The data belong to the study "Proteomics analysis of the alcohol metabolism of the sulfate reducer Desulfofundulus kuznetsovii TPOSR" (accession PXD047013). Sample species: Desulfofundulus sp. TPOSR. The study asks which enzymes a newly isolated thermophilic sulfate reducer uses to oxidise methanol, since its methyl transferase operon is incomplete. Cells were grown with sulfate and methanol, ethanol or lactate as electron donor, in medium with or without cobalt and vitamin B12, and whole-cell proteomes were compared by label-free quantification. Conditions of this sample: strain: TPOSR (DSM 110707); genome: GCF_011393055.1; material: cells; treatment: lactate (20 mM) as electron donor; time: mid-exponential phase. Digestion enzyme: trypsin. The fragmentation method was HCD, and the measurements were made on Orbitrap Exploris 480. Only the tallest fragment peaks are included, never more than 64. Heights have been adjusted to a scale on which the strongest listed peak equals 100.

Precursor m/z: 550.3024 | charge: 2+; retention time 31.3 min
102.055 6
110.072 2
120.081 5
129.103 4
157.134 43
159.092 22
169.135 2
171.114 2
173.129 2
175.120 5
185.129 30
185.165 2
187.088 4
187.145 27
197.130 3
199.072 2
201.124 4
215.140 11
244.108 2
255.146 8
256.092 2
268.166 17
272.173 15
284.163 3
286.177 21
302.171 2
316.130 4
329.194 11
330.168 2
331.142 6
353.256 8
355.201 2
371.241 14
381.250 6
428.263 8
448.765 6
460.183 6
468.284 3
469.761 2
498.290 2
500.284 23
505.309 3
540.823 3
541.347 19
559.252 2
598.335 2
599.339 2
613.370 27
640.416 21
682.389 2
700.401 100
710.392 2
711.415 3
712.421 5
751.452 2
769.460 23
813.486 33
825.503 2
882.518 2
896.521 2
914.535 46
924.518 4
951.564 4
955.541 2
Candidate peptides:
* SGWEVLVGPR - 99%
PTMs: none
Theoretical neutral mass: 1098.5822 Da
Cleavages seen: 8 of 9
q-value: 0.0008
Protein: CO-methylating acetyl-CoA synthase corrinoid iron-sulfur protein large subunit (SAMN02745219_00979, A0A1M6DNA6)
Position in protein: 421-430
Order taken from the database: S1-G2
Identified fragments: 175.120 y1 +R, 272.173 y2 +P, 329.194 y3 +G, 428.263 y4 +V, 541.347 y5 +L, 640.416 y6 +V, 769.460 y7 +E, 955.541 y8 +W, 331.142 b3 +SGW, 460.183 b4 +E, 559.252 b5 +V, 255.146 y2-NH3, 751.452 y7-H2O, 469.761 y8-NH3++, 102.055 E immonium, 159.092 W immonium